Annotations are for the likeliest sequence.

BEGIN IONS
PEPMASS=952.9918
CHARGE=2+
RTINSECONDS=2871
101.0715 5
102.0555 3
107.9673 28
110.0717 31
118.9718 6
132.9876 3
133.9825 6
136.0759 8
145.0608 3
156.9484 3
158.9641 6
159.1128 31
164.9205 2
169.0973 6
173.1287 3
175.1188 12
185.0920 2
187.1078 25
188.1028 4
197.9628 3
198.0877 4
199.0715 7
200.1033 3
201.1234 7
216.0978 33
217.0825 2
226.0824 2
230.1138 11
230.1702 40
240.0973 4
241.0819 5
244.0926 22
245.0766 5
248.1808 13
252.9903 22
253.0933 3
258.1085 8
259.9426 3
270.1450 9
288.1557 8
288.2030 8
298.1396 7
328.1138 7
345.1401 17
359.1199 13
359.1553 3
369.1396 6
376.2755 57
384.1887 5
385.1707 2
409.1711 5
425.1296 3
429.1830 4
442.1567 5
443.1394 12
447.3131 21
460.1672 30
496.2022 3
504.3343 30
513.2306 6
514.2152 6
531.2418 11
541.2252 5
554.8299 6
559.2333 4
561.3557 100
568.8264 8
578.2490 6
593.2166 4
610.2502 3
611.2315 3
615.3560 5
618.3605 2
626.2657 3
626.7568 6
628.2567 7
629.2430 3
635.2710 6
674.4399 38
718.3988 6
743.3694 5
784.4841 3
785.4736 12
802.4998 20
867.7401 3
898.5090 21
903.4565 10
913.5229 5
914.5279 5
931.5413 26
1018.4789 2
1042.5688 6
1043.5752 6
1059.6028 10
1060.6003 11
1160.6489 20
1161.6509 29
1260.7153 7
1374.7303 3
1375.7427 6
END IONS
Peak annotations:
y1: 376.2755
y2: 447.3131
y3: 504.3343
y4: 561.3557
y5: 674.4399
y6: 802.4998
y7: 931.5413
y8: 1059.6028
y9: 1160.6489
b2: 187.1078
b3: 288.1557
b5: 531.2418
y6-NH3: 785.4736
y7-H2O: 913.5229
y8-NH3: 1042.5688
b2-H2O: 169.0973
b3-H2O: 270.1450
b4-H2O: 384.1887
b4-NH3: 385.1707
b5-H2O: 513.2306
b5-NH3: 514.2152
b6-H2O: 628.2567
b6-NH3: 629.2430
a2: 159.1128
VT-CO internal: 173.1287
TN-CO internal: 188.1028
TN-H2O internal: 198.0877
VT internal: 201.1234
TN internal: 216.0978
ED-CO internal: 217.0825
NE-H2O internal: 226.0824
TQ internal: 230.1138
QE-H2O internal: 240.0973
NE internal: 244.0926
ED internal: 245.0766
QE internal: 258.1085
TNE internal: 345.1401
NED internal: 359.1199
TQE internal: 359.1553
TNED internal: 460.1672
immonium Q: 101.0715
immonium E: 102.0555
intact tag: 230.1702
y7-H2O M+1: 914.5279
y8-NH3 M+1: 1043.5752
y8 M+1: 1060.6003
y9 M+1: 1161.6509
Sequences that fit:
1. SVTNEDVTQEQLGGAK(+229.16) (very strong)
Modifications: a TMT 6/10/11-plex tag on K16 | Molecular formula: C76[13C]4H134N21[15N]O31 | Theoretical neutral mass: 1903.9690 Da | Share of listed intensity explained: 67% | From protein: Propionyl-CoA carboxylase beta chain, mitochondrial (Pccb, Q99MN9) | Position in protein: 235-250 | Residues the ladder does not order: S1-V2, N4-E5, D6-V7

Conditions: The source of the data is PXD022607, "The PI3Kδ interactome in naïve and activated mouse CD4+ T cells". organism=Mus musculus. The digesting enzyme was trypsin. The fragmentation method was HCD, and the measurements were made on Q Exactive Plus.